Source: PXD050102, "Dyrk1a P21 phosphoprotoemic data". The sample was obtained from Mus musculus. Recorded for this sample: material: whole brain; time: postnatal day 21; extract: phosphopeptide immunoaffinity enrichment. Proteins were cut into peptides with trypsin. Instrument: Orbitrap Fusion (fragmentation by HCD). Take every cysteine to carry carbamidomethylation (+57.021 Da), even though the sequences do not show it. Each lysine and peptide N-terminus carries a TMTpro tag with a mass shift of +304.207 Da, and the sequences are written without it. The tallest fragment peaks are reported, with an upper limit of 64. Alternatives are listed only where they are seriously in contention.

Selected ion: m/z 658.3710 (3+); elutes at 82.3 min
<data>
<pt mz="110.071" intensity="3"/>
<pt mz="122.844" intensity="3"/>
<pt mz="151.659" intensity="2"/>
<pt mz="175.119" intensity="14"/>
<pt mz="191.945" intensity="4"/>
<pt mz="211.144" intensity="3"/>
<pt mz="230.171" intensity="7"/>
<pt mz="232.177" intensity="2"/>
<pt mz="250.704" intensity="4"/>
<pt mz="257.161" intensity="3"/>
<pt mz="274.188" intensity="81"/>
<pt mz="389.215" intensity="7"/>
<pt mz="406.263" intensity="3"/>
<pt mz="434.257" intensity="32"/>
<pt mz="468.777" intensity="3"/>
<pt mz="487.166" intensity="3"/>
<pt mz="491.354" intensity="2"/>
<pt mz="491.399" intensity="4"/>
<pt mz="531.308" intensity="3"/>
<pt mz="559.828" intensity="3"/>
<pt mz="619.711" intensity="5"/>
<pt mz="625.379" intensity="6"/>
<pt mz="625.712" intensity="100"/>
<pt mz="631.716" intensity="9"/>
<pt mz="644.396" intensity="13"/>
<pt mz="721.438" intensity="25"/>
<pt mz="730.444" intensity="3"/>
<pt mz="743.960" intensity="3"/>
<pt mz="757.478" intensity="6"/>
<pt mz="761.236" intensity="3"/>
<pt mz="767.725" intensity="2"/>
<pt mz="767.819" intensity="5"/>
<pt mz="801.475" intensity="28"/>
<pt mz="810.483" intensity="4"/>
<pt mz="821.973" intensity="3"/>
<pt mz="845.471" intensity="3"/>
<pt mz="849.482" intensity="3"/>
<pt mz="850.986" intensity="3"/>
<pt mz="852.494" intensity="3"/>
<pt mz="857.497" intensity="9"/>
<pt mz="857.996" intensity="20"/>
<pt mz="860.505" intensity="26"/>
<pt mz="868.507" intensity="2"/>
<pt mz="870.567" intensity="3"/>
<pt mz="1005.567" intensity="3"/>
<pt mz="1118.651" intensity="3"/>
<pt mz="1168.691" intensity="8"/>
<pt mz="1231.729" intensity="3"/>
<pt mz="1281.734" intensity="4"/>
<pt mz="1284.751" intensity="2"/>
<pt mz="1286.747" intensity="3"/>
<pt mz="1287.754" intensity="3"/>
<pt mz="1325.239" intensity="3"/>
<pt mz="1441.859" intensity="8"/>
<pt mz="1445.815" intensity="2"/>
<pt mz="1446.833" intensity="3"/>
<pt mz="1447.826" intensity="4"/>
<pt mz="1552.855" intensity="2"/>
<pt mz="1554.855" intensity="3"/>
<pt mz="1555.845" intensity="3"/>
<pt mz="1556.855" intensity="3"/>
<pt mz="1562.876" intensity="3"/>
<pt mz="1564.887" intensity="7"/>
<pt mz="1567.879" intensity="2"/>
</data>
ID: EPLIIS[+79.9663]KDDVR
Probability: 99%
Could also be: none in contention
Calculated monoisotopic mass: 1972.0891 Da | Backbone bonds with an ion: 9 of 10 | Protein: Cadherin-9 (Cdh9, P70407) | Residues: 642-652 | Species: Mus musculus
Peak annotations:
175.12,y1
211.14,internal PL
257.16,y2-NH3
274.19,y2
389.22,y3
406.26,a1
434.26,b1
468.78,y5 2+
531.31,b2
559.83,y7-H3PO4 2+
625.71,prec-H3PO4 3+
644.40,b3
721.44,y10-H3PO4 2+
743.96,b8-H3PO4 2+
757.48,b4
801.48,b9-H3PO4 2+
870.57,b5
1005.57,y6-H3PO4
1118.65,y7-H3PO4
1231.73,y8-H3PO4
1441.86,y10-H3PO4